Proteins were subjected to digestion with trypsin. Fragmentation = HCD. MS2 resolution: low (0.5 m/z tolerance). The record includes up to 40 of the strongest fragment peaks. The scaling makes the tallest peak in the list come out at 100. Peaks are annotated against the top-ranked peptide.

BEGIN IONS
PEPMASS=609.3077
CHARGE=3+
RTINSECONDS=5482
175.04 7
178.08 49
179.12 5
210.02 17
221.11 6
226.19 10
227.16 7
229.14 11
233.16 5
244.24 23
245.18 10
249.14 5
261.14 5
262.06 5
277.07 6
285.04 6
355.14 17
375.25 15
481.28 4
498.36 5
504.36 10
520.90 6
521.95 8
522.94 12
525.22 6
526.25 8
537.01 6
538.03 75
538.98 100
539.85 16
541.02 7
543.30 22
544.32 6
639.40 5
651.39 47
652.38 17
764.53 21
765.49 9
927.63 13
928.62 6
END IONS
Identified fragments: 175.04 y1+ +R; 375.25 y3+ +LS; 504.36 y4+ +E; 651.39 y5+ +F; 764.53 y6+ +I; 927.63 y7+ +Y; 229.14 b2+ +(cam)-GN; 543.30 b5+ +TNV; 244.24 y2-H2O+; 525.22 b5-H2O+; 526.25 b5-NH3+; 639.40 b6-NH3+; 522.94 b9-H2O++; 544.32 b5+ isotope; 652.38 y5+ isotope; 765.49 y6+ isotope; 928.62 y7+ isotope
Peptide matches:
#1 (cam)-GNTNVLDQYIFELSR (0.55)
#2 something unlisted (0.45)